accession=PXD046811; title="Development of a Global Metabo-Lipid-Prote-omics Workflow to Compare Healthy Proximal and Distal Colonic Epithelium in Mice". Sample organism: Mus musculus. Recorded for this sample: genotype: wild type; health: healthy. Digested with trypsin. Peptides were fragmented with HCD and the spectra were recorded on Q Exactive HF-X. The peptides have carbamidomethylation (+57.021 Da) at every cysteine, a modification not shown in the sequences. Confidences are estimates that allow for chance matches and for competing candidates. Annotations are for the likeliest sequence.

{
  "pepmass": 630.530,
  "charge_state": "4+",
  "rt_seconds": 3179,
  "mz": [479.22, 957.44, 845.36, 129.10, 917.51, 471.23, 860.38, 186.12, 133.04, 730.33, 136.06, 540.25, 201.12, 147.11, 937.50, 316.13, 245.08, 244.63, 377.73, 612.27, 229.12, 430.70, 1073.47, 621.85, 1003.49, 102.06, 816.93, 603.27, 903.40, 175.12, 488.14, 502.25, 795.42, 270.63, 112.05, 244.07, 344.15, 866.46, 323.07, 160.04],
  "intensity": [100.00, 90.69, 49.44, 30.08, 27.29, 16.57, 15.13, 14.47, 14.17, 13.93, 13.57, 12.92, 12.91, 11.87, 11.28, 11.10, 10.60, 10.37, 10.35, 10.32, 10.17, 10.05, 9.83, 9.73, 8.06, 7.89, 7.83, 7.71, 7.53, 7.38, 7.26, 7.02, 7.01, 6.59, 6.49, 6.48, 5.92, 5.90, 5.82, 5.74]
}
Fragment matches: y1 at 175.12; y6 at 860.38; y6++ at 430.70; y7 at 957.44; y7++ at 479.22; b4 at 471.23; b5++ at 316.13; b6 at 730.33; b7 at 845.36; b9 at 1073.47; internal TV at 201.12; internal DI at 229.12; internal DE at 245.08; internal DID at 344.15; immonium E at 102.06; immonium C(cam) at 133.04
Plausible peptides: {"RGEQCVDIDECTVPPYCHQR": "90%"}
Chemical formula: C102H159N33O36S3
Calculated monoisotopic mass: 2518.0788 Da
Bond coverage: 8 of 19
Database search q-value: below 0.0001
Source protein: EGF-containing fibulin-like extracellular matrix protein 1 (Efemp1, Q8BPB5)
Residues: 208-227
Species: Mus musculus
Observed mass: 2518.091 Da
Order taken from the database: R1-Q4, I8-D9, E10-V13, P15-Q19